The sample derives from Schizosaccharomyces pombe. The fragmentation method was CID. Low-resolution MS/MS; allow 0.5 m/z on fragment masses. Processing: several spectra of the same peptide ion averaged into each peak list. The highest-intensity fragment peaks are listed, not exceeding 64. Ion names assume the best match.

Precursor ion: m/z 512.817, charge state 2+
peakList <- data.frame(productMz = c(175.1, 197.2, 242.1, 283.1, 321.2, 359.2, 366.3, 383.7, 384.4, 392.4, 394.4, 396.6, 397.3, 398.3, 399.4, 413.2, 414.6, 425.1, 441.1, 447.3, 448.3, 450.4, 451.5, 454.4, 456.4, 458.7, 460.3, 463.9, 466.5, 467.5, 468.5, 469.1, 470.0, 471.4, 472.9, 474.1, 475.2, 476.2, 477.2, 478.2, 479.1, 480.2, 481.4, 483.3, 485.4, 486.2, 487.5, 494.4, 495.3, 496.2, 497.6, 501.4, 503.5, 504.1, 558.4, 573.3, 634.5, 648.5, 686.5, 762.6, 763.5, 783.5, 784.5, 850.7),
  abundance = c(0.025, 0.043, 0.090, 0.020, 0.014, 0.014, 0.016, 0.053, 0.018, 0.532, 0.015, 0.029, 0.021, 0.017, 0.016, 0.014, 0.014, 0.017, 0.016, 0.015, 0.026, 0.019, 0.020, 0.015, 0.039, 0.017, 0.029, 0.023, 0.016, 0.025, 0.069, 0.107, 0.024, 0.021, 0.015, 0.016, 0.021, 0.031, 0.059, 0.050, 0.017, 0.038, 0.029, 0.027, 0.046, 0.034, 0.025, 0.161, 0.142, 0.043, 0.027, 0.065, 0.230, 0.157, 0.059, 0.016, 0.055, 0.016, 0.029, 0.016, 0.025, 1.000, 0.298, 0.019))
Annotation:
m/z 175.1: y1 +R
m/z 558.4: y5
m/z 686.5: y6 +Q
m/z 783.5: y7 +P
m/z 392.4: y7(2+)
m/z 456.4: y8(2+) +K
m/z 242.1: b2 +LK
m/z 467.5: b4 +PQ
m/z 504.1: p-H2O(2+)
m/z 784.5: y7 iso1
Call: LKPQAQLAR
ID confidence: near certain, 99%
Modifications: none
Monoisotopic mass: 1023.6189 Da
Protein: Staphylococcal nuclease domain-containing protein 1 (snd1, Q9Y7U7)
Position in protein: 755-763
Species: Schizosaccharomyces pombe
Stretches of unproven order: A5-A8